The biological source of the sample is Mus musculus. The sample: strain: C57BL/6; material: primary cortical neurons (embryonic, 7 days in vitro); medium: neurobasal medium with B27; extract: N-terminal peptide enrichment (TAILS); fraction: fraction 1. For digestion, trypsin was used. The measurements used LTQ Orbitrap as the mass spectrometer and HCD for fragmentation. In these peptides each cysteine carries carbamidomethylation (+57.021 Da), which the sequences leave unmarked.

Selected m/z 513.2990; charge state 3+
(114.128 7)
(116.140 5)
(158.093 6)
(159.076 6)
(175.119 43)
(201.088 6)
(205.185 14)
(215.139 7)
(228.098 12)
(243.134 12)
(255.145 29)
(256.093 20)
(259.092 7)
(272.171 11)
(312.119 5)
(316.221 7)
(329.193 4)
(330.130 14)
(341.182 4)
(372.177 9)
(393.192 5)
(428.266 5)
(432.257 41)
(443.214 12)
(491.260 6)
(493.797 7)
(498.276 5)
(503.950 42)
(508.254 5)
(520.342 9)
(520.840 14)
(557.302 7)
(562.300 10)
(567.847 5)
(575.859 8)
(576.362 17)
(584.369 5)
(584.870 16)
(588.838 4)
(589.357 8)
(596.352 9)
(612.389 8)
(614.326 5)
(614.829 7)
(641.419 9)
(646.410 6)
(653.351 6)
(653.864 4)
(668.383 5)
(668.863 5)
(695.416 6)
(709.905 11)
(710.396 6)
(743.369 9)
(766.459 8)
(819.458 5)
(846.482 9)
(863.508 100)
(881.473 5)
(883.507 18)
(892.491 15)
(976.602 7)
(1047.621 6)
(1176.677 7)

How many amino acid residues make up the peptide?
13 residues in total.

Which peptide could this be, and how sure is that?
[+32.0564]-SIEEAIPAVCK[+32.0564]TR (good, 90%)

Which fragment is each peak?
ion	m/z
y7	863.508
y1	175.119
y7^2+	432.257
a2	205.185
internal EEA	330.130
internal IEEA	443.214
y12^2+	709.905
b5	562.300
y4	596.352
y7-17	846.482
internal IEE	372.177
y6	766.459
y8	976.602
y10	1176.677
y5	695.416
y11^2+	653.351
y1-17	158.093
y9	1047.621
b4	491.260
internal EEA-18	312.119
y10^2+	588.838

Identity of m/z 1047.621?
m/z 1047.621 represents y9, namely the last 9 residues (AIPAVCKTR), charge 1+.

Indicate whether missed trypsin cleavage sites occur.
None were missed.